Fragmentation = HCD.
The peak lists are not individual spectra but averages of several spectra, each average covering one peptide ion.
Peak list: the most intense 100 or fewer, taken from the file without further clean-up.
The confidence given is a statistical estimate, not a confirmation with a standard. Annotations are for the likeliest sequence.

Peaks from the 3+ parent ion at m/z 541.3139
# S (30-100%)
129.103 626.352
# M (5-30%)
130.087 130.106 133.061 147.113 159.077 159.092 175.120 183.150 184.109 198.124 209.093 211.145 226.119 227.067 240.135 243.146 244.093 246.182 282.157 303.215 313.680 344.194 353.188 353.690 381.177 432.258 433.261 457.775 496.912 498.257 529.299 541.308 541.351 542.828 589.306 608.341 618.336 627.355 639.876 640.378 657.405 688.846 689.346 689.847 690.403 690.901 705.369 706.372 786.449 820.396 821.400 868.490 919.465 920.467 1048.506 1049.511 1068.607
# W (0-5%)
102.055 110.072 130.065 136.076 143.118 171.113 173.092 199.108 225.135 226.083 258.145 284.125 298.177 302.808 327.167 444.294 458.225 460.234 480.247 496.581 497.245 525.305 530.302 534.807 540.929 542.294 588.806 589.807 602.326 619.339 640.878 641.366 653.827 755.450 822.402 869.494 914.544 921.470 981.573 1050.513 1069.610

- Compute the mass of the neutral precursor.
  In daltons, 1620.920, from (m/z − 1.00728) × 3.

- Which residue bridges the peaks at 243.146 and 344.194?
  It works out to 101.048, which fits threonine (T) (residue mass 101.048).

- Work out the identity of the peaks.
  147.113 [y1] | 246.182 [y2] | 529.299 [y5] | 626.352 [y6] | 313.680 [y6^2+] | 981.573 [y9] | 1068.607 [y10] | 534.807 [y10^2+] | 639.876 [y12^2+] | 690.403 [y13^2+] | 243.146 [b2] | 344.194 [b3] | 641.366 [b6] | 868.490 [b8] | 129.103 [y1-H2O] | 130.087 [y1-NH3] | 608.341 [y6-H2O] | 225.135 [b2-H2O] | 226.119 [b2-NH3] | 327.167 [b3-NH3] | 541.308 [precursor^3+] | 284.125 [internal-PGE] | 298.177 [internal-PLS] | 381.177 [internal-PPGE] | 480.247 [internal-PPGEV] | 525.305 [internal-PLSLN] | 102.055 [imm(E)] | 130.106 [y1-H2O isotope] | 530.302 [y5 isotope] | 627.355 [y6 isotope] | 640.378 [y12^2+ isotope] | 640.878 [y12^2+ 2nd isotope] | 690.901 [y13^2+ isotope] | 869.494 [b8 isotope] | 1069.610 [y10 isotope]

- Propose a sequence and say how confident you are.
  NKTPLSLNKPPGEVK
Confidence in the match: 99%
Competing matches: none